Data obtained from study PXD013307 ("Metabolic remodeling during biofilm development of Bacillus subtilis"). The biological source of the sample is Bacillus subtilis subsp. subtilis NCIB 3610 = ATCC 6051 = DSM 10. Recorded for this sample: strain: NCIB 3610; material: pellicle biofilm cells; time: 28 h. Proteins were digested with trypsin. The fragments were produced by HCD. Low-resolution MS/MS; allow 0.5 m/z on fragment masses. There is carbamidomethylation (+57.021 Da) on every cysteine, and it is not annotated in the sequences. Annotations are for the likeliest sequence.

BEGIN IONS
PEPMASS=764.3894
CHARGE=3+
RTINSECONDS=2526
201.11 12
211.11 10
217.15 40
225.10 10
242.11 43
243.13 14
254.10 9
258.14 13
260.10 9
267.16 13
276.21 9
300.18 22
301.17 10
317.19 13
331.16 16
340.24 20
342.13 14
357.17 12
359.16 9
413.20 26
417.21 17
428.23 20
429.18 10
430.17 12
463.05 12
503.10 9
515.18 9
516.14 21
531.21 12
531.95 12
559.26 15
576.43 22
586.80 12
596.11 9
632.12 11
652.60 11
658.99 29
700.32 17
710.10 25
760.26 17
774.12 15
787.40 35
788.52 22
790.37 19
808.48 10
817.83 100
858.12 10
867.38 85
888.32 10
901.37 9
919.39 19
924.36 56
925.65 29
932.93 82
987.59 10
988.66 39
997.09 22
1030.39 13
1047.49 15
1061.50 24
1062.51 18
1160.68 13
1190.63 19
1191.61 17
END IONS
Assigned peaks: 300.18: b3; 417.21: y3; 428.23: b4; 516.14: y4; 559.26: b5; 596.11: y10^2+; 652.60: y11^2+; 700.32: y6; 774.12: y13^2+; 787.40: y7; 788.52: y7 13C; 817.83: y14^2+; 867.38: y15^2+; 888.32: b16^2+; 924.36: y8; 932.93: y16^2+; 988.66: b9; 1061.50: y9; 1062.51: y9 13C; 1190.63: y10; 1191.61: y10 13C
Interpretation: ADIQMVSENIEHHSAIVLER
Match probability: 0.99
Mods: none | Elemental formula: C97H159N29O33S | Error: +3.8 ppm | Share of listed intensity explained: 50% | Cleavages seen: 13 of 19 | Observed mass: 2290.146 Da